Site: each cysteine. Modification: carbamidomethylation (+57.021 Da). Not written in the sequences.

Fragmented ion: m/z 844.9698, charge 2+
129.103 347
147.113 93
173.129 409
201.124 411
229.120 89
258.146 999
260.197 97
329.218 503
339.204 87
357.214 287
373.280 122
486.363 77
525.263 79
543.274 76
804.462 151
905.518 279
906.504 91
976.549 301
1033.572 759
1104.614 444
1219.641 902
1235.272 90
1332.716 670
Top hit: SLGVLDAGATSCAIILK (99%)
Theoretical neutral mass: 1687.9179 Da
Share of listed intensity explained: 95%
Protein: DhaL domain-containing protein (BruAb1_1615, Q57BP8)
Taxon: Brucella abortus
Measured neutral mass: 1687.925 Da
Order not fixed by the main ion series: S1-L2, S11-A13
Labelled peaks: 258.146: b3, 1219.641: y12, 1033.572: y10, 1332.716: y13, 329.218: a4, 1104.614: y11, 201.124: b2, 173.129: a2, 129.103: y1-18, 976.549: y9, 357.214: b4, 905.518: y8, 804.462: y7, 373.280: y3, 260.197: y2, 147.113: y1, 229.120: int. LD, 339.204: b4-18, 486.363: y4

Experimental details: The sample is from Brucella abortus. Sample details: strain: 104-M; material: cells. Cleavage enzyme: trypsin. The data come from Q Exactive.